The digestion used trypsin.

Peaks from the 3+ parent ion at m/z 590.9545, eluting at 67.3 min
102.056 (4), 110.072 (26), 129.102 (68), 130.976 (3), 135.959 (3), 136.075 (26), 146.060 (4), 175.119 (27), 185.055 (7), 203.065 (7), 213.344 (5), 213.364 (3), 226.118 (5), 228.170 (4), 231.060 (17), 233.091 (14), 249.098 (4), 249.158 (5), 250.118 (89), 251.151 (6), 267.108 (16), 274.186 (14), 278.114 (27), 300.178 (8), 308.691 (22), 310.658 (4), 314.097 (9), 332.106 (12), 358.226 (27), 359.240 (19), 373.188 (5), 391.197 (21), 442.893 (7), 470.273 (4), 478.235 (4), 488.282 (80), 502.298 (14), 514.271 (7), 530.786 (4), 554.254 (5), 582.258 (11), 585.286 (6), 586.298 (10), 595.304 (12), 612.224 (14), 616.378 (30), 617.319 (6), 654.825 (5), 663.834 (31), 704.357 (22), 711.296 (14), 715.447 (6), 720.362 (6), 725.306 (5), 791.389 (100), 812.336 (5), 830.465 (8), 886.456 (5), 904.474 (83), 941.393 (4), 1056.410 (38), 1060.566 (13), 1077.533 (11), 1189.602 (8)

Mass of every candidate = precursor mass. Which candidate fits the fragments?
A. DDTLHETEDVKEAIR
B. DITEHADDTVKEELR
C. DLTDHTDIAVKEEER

Candidate A. Matched b and y ions per candidate: 20 for A, 1 for B and 5 for C.

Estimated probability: 99%
Ions assigned:
488.282: y4
1056.410: b9
663.834: y11²⁺
616.378: y5
358.226: y6²⁺
175.119: y1
110.072: imm. H
308.691: y5²⁺
359.240: y3
231.060: b2
267.108: internal HE
711.296: b6
1060.566: y9
595.304: y10²⁺
332.106: b3
582.258: b5
586.298: y10-H2O²⁺
314.097: b3-H2O
1189.602: y10
300.178: y5-NH3²⁺
830.465: y7
514.271: y13³⁺
203.065: a2
251.151: internal LH
585.286: precursor-NH3³⁺
715.447: y6
654.825: y11-H2O²⁺
554.254: a5
812.336: b7
530.786: y9²⁺
470.273: y4-H2O
941.393: b8
102.056: imm. E
249.098: internal HE-H2O
228.170: internal VK